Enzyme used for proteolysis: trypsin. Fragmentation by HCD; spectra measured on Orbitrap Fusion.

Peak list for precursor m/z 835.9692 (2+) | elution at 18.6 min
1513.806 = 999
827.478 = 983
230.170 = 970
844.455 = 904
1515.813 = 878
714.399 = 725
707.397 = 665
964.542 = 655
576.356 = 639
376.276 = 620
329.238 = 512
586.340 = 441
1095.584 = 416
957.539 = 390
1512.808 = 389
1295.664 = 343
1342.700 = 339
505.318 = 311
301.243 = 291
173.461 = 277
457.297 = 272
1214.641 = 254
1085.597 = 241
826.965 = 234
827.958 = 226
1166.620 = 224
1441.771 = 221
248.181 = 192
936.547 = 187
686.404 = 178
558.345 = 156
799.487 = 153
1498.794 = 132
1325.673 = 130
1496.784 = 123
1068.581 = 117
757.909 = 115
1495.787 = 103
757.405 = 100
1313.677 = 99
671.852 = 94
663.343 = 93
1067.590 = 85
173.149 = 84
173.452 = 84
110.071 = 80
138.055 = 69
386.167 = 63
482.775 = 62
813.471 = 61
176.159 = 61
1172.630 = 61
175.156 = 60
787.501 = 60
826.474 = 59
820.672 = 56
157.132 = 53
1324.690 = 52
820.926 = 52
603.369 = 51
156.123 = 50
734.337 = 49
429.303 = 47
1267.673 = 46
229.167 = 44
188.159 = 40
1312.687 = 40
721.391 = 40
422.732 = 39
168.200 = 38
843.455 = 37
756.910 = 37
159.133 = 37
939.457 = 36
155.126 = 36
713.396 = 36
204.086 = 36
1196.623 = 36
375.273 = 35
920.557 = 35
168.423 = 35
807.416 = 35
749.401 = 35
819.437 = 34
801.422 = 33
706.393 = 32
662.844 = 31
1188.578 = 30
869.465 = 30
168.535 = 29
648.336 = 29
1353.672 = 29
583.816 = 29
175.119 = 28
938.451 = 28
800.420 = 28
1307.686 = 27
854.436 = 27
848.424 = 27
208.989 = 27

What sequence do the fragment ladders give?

Charge 2+ and m/z 835.9692 put the neutral mass of the precursor at 1669.924 Da.

y ions, from the C-terminus, starting at water plus a proton (19.018):
y1 376.276: +357.258 = K(+229.16)
y2 505.318: +129.042 = E
y3 576.356: +71.038 = A
y4 707.397: +131.041 = M
y5 844.455: +137.058 = H
y6 957.539: +113.084 = L/I
y7 1085.597: +128.058 = Q
y8 1214.641: +129.044 = E
y9 1342.700: +128.059 = Q
Step from the final y ion to the whole peptide (MH+): 328.23 = V with the terminal +229.16

b series | from N-terminus | start H+ (1.007):
b1 329.238: +328.231 = V with the terminal +229.16
b2 457.297: +128.059 = Q
b3 586.340: +129.043 = E
b4 714.399: +128.059 = Q
b5 827.478: +113.079 = L/I
b6 964.542: +137.064 = H
b7 1095.584: +131.042 = M
b8 1166.620: +71.036 = A
b9 1295.664: +129.044 = E
Final b -> MH+ less water: 357.26 = K(+229.16)

The matching sequence is (+229.16)-VQEQLHMAEK(+229.16), which has a calculated mass of 1669.923 Da. The steps do not tell L from I, so the letters chosen there are not shown by the ladders.

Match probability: 99%
What each peak is: 376.276 y1 | 505.318 y2 | 576.356 y3 | 707.397 y4 | 844.455 y5 | 422.732 y5^2+ | 957.539 y6 | 1085.597 y7 | 1214.641 y8 | 1342.700 y9 | 671.852 y9^2+ | 329.238 b1 | 457.297 b2 | 586.340 b3 | 714.399 b4 | 827.478 b5 | 964.542 b6 | 482.775 b6^2+ | 1095.584 b7 | 1166.620 b8 | 583.816 b8^2+ | 1295.664 b9 | 648.336 b9^2+ | 1067.590 y7-H2O | 1068.581 y7-NH3 | 1196.623 y8-H2O | 1324.690 y9-H2O | 1325.673 y9-NH3 | 662.844 y9-H2O^2+ | 663.343 y9-NH3^2+ | 301.243 a1 | 429.303 a2 | 558.345 a3 | 686.404 a4 | 799.487 a5 | 936.547 a6 | 1267.673 a9 | 826.965 precursor-H2O^2+ | 386.167 internal QEQ | 110.071 imm. H | 230.170 intact tag